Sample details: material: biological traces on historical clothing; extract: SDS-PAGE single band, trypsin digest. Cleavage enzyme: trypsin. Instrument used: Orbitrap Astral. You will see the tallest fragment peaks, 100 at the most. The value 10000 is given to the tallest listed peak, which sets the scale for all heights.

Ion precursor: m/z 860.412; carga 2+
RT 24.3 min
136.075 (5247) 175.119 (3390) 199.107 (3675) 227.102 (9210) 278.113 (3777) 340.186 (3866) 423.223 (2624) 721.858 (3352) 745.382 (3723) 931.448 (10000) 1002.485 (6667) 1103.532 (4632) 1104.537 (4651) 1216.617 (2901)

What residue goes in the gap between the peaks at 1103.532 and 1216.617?
Taking the difference yields 113.085, in agreement with leucine or isoleucine (L/I), residue mass 113.084.

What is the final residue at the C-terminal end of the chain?
Arginine, symbol R.

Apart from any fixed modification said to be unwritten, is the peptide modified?
None.

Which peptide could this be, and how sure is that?
YNPELTAADLQDVDR [0.99]

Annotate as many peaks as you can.
175.119 [y1], 745.382 [y6], 931.448 [y8], 1002.485 [y9], 1103.532 [y10], 1216.617 [y11], 721.858 [y13++], 278.113 [b2], 199.107 [internal PE-CO], 227.102 [internal PE], 340.186 [internal PEL], 136.075 [Y immonium], 1104.537 [y10 isotope]

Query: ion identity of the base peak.
Peak m/z 931.448 -> y8: the last 8 residues (ADLQDVDR), charge 1+.

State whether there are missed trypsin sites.
None present.